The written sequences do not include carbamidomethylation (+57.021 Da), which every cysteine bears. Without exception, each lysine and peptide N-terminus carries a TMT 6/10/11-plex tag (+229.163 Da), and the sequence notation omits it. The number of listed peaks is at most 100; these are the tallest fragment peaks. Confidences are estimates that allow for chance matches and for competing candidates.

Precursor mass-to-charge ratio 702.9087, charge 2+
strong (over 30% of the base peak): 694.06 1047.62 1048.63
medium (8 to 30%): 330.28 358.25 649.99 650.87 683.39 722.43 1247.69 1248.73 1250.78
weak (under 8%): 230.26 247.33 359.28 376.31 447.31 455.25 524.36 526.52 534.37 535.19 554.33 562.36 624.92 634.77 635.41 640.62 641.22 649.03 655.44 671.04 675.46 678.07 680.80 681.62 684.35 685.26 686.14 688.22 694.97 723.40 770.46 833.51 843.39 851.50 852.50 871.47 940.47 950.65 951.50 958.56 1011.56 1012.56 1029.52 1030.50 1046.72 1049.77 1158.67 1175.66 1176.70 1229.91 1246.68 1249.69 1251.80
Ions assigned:
y1 376.31
y2 447.31
y3 534.37
y4 635.41
y5 722.43
y6 851.50
y7 950.65
y8 1047.62
y8^2 524.36
b1 358.25
b3 554.33
b4 683.39
b5 770.46
b6 871.47
b7 958.56
b8 1029.52
y6-H2O 833.51
b7-H2O 940.47
b8-H2O 1011.56
a1 330.28
parent-H2O^2 694.06
y3 M+1 535.19
b4 M+1 684.35
y5 M+1 723.40
y6 M+1 852.50
y7 M+1 951.50
y8 M+1 1048.63
Leading candidate: QPVESTSAK
Confidence in the match: 0.99
Alternative assignments: n/a
Modified residues: only the fixed ones
Calculated mass: 1403.8026 Da
Mass error: +0.2 ppm
Intensity explained: 67%
Species: Homo sapiens
Order not fixed by the main ion series: none

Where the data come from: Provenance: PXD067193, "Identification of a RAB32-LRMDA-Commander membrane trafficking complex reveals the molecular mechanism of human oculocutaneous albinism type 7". This sample is of Homo sapiens origin. Digestion was done with trypsin. Spectra were acquired by CID fragmentation. Fragments were measured at unit resolution, so match them within 0.5 m/z.